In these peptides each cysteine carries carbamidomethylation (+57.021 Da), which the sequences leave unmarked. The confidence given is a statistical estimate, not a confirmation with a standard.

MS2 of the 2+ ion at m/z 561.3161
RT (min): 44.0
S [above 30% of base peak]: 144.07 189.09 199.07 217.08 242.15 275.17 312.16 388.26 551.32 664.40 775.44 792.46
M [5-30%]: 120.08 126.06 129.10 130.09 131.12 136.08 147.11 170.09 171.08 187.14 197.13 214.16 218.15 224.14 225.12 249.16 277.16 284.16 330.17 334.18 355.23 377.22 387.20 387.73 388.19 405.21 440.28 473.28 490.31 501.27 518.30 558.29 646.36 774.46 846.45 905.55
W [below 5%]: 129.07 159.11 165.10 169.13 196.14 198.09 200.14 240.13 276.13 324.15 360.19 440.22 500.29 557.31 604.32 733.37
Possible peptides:
#1 DTIQLYLGAK | 99%
PTMs: none; Elemental formula: C51H84N12O16; Precursor error: +4.3 ppm; Backbone bonds with an ion: 8 of 9; Protein: BPI fold-containing family B member 1 (BPIFB1, Q8TDL5); Location: 242-251; Taxon: Homo sapiens; Residues the ladder does not order: D1-T2
Assignments:
ion	m/z
y6+	664.40
y7-NH3+	775.44
y5+	551.32
y3+	275.17
y7+	792.46
y4+	388.26
a2+	189.09
b3-H2O+	312.16
b2+	217.08
IQ internal	242.15
b2-H2O+	199.07
QLY internal	405.21
y1-H2O+	129.10
y8+	905.55
y1+	147.11
imm(Y)	136.08
y2+	218.15
LY-CO internal	249.16
y1-NH3+	130.09
LY internal	277.16
YLG internal	334.18
IQLY internal	518.30
IQL internal	355.23
IQ-CO internal	214.16
b3+	330.17
GA internal	129.07
y2-H2O+	200.14
b4-H2O+	440.22

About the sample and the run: Organism: Homo sapiens. Fragmentation used: HCD.